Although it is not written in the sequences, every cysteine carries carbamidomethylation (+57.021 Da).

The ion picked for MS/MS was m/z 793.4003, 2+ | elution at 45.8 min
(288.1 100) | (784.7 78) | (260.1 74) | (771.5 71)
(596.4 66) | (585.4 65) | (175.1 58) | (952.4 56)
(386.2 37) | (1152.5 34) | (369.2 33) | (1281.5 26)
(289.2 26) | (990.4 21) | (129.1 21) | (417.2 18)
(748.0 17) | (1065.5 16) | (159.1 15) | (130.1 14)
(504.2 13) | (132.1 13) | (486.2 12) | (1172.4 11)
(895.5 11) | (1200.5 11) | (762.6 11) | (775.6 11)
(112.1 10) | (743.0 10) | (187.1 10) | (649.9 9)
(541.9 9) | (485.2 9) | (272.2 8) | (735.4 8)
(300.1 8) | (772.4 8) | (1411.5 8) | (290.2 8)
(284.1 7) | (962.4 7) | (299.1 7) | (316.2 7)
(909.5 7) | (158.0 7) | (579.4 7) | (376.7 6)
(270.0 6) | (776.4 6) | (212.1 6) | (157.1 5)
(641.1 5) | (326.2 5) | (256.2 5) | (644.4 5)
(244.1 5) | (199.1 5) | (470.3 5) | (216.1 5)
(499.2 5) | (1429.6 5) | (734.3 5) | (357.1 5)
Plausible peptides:
1) TWESLGCRPLPNR: 99%
Modifications: only the fixed ones; Monoisotopic mass: 1584.7831 Da; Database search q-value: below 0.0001; Protein: dihydrofolate reductase (SPN3US_0058, G5DEF1); Residues: 39-51; Protein's organism: Salmonella phage; Observed mass: 1584.786 Da
Ions assigned: 157.1 -> y1-H2O; 158.0 -> y1-NH3; 159.1 -> imm W; 175.1 -> y1; 260.1 -> a2; 270.0 -> b2-H2O; 272.2 -> y2-NH3; 288.1 -> b2; 289.2 -> y2; 369.2 -> y3-NH3; 376.7 -> y6++; 386.2 -> y3; 417.2 -> b3; 485.2 -> y8++; 486.2 -> b4-H2O; 499.2 -> y4; 504.2 -> b4; 541.9 -> y9++; 579.4 -> y5-NH3; 585.4 -> y10++; 596.4 -> y5; 649.9 -> y11++; 735.4 -> y6-NH3; 743.0 -> y12++; 784.7 -> precursor-H2O++; 895.5 -> y7-NH3; 962.4 -> a8; 990.4 -> b8; 1065.5 -> y9-NH3; 1200.5 -> b10

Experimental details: The sample was prepared from Salmonella phage SPN3US. The sample: material: cells; medium: M9CA medium with glucose. Proteins were subjected to digestion with trypsin. Mass spectrometer used: Orbitrap Fusion Lumos. Fragment m/z values are accurate only to about 0.5.